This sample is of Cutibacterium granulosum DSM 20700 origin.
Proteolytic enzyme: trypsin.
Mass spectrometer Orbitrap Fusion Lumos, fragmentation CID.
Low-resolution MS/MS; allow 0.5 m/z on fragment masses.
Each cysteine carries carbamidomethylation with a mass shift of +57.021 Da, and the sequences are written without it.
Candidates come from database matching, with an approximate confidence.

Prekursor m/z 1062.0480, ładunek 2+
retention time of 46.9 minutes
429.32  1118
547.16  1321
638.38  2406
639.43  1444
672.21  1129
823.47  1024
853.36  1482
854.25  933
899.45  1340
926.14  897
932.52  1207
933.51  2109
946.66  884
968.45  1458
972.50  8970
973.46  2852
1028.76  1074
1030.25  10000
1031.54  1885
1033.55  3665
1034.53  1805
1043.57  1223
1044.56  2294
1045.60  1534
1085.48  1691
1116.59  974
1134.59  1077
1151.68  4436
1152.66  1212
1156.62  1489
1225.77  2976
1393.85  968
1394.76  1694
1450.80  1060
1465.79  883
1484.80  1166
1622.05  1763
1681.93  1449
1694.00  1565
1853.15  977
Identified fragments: y9 972.50, y10 +I 1085.48, y11 +A 1156.62, y17 1681.93, b12 1151.68, b12-NH3 1134.59, y9 isotope 973.46, b12 isotope 1152.66
Leading candidate: LSQIPSGGNIAIPNDATNQGR
Probability correct: 90%
Monoisotopic mass: 2122.0767 Da; Precursor error: +2.2 ppm; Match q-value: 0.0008; Organism: Cutibacterium granulosum; Order not fixed by the main ion series: L1-I4, P5-I10, P13-R21